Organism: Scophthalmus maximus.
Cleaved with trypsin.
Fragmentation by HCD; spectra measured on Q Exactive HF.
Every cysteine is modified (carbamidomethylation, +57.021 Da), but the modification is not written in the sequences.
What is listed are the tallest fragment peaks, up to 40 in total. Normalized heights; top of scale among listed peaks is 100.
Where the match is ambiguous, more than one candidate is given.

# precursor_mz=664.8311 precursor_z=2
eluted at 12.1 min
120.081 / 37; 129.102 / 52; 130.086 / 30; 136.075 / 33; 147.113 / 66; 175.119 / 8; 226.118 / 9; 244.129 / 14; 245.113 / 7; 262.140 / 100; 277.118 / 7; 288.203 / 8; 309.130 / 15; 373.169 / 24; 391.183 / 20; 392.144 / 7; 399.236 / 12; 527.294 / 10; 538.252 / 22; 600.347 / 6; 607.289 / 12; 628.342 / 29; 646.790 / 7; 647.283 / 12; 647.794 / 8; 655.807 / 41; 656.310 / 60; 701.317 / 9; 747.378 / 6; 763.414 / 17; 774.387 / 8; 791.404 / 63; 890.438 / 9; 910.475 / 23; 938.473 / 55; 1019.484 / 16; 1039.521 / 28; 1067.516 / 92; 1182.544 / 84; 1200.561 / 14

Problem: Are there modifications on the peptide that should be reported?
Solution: No modifications to list.

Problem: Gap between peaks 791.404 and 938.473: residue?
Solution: The step is 147.069; phenylalanine (F) has residue mass 147.068 and matches it.

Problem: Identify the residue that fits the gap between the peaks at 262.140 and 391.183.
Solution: A difference of 129.043 is observed; it matches glutamate (E), residue mass 129.043.

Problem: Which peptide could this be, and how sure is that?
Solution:
  RIEQTYFEDK - 0.99

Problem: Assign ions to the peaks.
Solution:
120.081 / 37 imm F; 129.102 / 52 y1-18; 130.086 / 30 y1-17; 136.075 / 33 imm Y; 147.113 / 66 y1; 175.119 / 8 ?; 226.118 / 9 ?; 244.129 / 14 y2-18; 245.113 / 7 y2-17; 262.140 / 100 y2; 277.118 / 7 internal-FE; 288.203 / 8 ?; 309.130 / 15 ?; 373.169 / 24 y3-18; 391.183 / 20 y3; 392.144 / 7 internal-FED; 399.236 / 12 b3; 527.294 / 10 b4; 538.252 / 22 y4; 600.347 / 6 a5; 607.289 / 12 ?; 628.342 / 29 b5; 646.790 / 7 ?; 647.283 / 12 ?; 647.794 / 8 ?; 655.807 / 41 ?; 656.310 / 60 precursor-17(2+); 701.317 / 9 y5; 747.378 / 6 ?; 763.414 / 17 a6; 774.387 / 8 ?; 791.404 / 63 b6; 890.438 / 9 ?; 910.475 / 23 a7; 938.473 / 55 b7; 1019.484 / 16 ?; 1039.521 / 28 a8; 1067.516 / 92 b8; 1182.544 / 84 b9; 1200.561 / 14 ?

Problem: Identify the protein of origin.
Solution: Metaxin-2 (mtx2, A0A2U9CDF6), residues 248 to 257 (shared; other genes: 2).